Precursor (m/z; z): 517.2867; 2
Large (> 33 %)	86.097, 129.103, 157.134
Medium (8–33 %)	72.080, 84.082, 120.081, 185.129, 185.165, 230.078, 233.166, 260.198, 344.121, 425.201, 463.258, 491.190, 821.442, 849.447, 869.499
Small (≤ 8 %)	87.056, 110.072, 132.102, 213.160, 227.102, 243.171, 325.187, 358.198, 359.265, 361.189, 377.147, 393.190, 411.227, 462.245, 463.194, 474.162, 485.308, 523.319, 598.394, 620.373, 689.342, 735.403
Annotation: [(72.08, "immonium V"), (84.08, "immonium K-17"), (86.10, "immonium L/I"), (87.06, "immonium N"), (120.08, "immonium F"), (132.10, "y1"), (157.13, "a2"), (185.13, "b2"), (230.08, "int ND"), (243.17, "y2-17"), (260.20, "y2"), (344.12, "int NDN"), (359.27, "y3"), (361.19, "int NFV"), (377.15, "int DNF"), (491.19, "int NDNF"), (620.37, "y5"), (735.40, "y6"), (849.45, "y7")]
Top candidate: ALNDNFVKL, probability 0.90
Calculated mass: 1032.5604 Da; Error: -1.5 ppm; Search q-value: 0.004; Protein: Glyceraldehyde-3-phosphate dehydrogenase, testis-specific (GAPDHS, O14556); Observed mass: 1032.559 Da; Order taken from the database: A1-L2, N5-F6

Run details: Sample from Homo sapiens. Experimental condition: extract: MHC class I immunoprecipitated peptides. Digestion enzyme: none used. Analysis was carried out on orbitrap.